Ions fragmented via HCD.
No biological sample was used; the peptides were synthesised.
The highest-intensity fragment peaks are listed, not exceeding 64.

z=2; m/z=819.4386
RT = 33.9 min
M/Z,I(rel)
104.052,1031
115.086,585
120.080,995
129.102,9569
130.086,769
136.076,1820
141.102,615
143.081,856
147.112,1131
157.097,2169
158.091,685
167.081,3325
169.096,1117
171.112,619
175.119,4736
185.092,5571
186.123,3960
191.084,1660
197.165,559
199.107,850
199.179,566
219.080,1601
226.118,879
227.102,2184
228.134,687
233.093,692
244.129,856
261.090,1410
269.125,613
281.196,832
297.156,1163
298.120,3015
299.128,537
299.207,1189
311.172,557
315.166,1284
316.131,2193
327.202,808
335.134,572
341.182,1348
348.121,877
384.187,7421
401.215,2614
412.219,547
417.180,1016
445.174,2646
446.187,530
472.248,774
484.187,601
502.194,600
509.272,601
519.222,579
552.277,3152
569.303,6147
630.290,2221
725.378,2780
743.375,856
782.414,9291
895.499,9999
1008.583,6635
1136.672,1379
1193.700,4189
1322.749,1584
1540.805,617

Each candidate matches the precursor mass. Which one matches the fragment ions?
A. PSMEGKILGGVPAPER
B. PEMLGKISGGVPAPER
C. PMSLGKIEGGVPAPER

Which one? A, PSMEGKILGGVPAPER.

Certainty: near certain, 99%
Assigned peaks:
  104.052 M immonium
  141.102 int(PA-CO)
  157.097 a2+
  158.091 y1-NH3+
  167.081 b2-H2O+
  169.096 int(PA)
  171.112 int(LG)
  175.119 y1+
  185.092 b2+
  186.123 int(GK)
  191.084 int(SM-CO)
  199.107 int(PE-CO)
  219.080 int(SM)
  227.102 int(PE)
  228.134 int(LGG)
  233.093 int(ME-CO)
  261.090 int(ME)
  297.156 int(EGK-H2O)
  298.120 b3-H2O+
  299.207 int(GKI)
  311.172 int(GGVP)
  315.166 int(EGK)
  316.131 b3+
  327.202 int(LGGV)
  348.121 int(SME)
  384.187 y3-NH3+
  401.215 y3+
  417.180 a4+
  445.174 b4+
  472.248 y4+
  484.187 b5-H2O+
  502.194 b5+
  552.277 y5-NH3+
  569.303 y5+
  630.290 b6+
  743.375 b7+
  782.414 y8+
  895.499 y9+
  1008.583 y10+
  1136.672 y11+
  1193.700 y12+
  1322.749 y13+
  1540.805 y15+